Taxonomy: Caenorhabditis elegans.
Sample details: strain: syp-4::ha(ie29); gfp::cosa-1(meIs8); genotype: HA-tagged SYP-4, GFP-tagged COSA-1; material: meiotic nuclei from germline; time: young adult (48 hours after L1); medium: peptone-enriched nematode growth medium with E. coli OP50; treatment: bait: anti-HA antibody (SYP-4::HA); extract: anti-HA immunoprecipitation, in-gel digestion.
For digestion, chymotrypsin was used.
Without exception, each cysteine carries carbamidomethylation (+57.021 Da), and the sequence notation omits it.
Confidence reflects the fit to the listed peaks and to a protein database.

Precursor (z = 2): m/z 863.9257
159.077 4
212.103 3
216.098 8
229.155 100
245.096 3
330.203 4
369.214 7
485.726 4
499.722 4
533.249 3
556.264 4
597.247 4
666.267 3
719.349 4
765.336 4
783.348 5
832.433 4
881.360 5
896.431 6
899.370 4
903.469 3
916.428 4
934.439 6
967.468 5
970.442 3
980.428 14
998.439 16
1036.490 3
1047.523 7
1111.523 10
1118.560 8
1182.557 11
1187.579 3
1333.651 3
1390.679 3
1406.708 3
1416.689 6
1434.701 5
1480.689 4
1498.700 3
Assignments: 229.155 = y2 +PL, 330.203 = y3 +T, 216.098 = b2 +SQ, 597.247 = b5 +PM(ox)H, 899.370 = b9, 998.439 = b10 +V, 499.722 = b10^2+, 1111.523 = b11 +I, 556.264 = b11^2+, 1182.557 = b12 +A, 1498.700 = b16, 369.214 = y4-H2O, 533.249 = b5-CH4SO, 881.360 = b9-H2O, 934.439 = b10-CH4SO, 980.428 = b10-H2O, 1047.523 = b11-CH4SO, 1118.560 = b12-CH4SO, 1333.651 = b15-CH4SO, 1434.701 = b16-CH4SO, 1480.689 = b16-H2O, 970.442 = a10, 159.077 = int GT, 245.096 = int PM(ox)
Interpretation: SQPM(ox)HGTGSVIASAGTPL
ID confidence: 90%
Competing matches: -
Modified residues: oxidation on M4 | Chemical formula: C72H119N21O26S | Calculated monoisotopic mass: 1725.8356 Da | Intensity explained: 78% | Protein: Pleiotropic regulator 1 (plrg-1, G5EEL2) | Protein positions: 98-115 | Species: Caenorhabditis elegans | Observed mass: 1725.837 Da | Cleavage: one end was not made by the enzyme | Order taken from the database: S1-Q2, P3-H5, G6-S9, S13-G15, P17-L18